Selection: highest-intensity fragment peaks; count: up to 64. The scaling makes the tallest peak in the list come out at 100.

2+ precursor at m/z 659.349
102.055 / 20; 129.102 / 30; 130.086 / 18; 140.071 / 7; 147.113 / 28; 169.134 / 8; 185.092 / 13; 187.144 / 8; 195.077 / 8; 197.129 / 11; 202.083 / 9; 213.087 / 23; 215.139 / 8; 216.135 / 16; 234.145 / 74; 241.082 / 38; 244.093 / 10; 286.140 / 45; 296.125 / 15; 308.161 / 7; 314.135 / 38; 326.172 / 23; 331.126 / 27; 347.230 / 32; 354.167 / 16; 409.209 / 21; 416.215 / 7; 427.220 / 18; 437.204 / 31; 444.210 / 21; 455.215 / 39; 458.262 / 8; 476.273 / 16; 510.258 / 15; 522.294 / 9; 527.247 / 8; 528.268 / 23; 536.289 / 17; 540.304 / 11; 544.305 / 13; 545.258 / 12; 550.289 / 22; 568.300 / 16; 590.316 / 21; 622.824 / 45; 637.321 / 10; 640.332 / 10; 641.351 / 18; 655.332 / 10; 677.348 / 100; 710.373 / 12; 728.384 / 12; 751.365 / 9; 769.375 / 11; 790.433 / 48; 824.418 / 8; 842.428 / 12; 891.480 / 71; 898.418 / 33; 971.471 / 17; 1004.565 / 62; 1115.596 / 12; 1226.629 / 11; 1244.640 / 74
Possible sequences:
1. (ac)-SLQ(deam)RLSNELSK (prob. 45%)
2. (ac)-SLQ(deam)LRSNELSK (prob. 25%)
3. (ac)-SLQLRSN(deam)ELSK (prob. 5%)
Observed mass: 1316.683 Da
Fragment matches (first sequence): a1 102.055, y1-H2O 129.102, y1-NH3 130.086, y1 147.113, a2 215.139, y2-H2O 216.135, y2 234.145, SNE internal 331.126, y3 347.230, b3-H2O 354.167, LSNE internal 444.210, y4-H2O 458.262, y4 476.273, y5 590.316, y6 677.348, y7 790.433

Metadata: Sample species: Borreliella burgdorferi. Sample details: run type: fraction series; strain: B31-5A4; extract: total proteome, high pH reversed-phase fractionation; fraction: fraction 11.